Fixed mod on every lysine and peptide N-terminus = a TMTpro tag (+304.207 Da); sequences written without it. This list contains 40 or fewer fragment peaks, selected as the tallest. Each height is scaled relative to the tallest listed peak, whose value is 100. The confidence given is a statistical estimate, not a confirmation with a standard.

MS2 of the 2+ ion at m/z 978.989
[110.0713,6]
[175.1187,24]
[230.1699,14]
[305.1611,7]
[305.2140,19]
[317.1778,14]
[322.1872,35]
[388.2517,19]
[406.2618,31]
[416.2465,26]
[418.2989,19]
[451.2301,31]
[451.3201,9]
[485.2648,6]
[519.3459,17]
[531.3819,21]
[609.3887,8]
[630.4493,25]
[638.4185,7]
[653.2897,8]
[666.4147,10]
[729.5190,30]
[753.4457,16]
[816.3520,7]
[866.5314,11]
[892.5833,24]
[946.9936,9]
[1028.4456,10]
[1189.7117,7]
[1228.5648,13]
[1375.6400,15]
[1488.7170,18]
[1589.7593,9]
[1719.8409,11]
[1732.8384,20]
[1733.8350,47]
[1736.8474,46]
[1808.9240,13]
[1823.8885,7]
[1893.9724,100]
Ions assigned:
175.1187  y1 +R
322.1872  y2 +F
451.2301  y3 +E
653.2897  y5 +SD
816.3520  y6 +Y
406.2618  b1 +T
519.3459  b2 +L
666.4147  b3 +F
753.4457  b4 +S
866.5314  b5 +L
305.1611  y2-NH3
638.4185  a3
946.9936  precursor-CH4SO 2+
305.2140  cleaved tag
Match: TLFSLM[+15.9949]QYSDEFR
ID confidence: very high, 99%
Elemental formula: C82[13C]7H134N18[15N]2O27S | Bond coverage: 10 of 12 | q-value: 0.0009

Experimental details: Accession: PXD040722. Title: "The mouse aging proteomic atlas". This sample is of Mus musculus origin. Experimental condition: strain: C57BL/6J; genotype: wild type; mixed in run: ages 6, 15, 24 and 30 months. Protein digestion was performed with trypsin. Acquisition instrument: Orbitrap Fusion Lumos.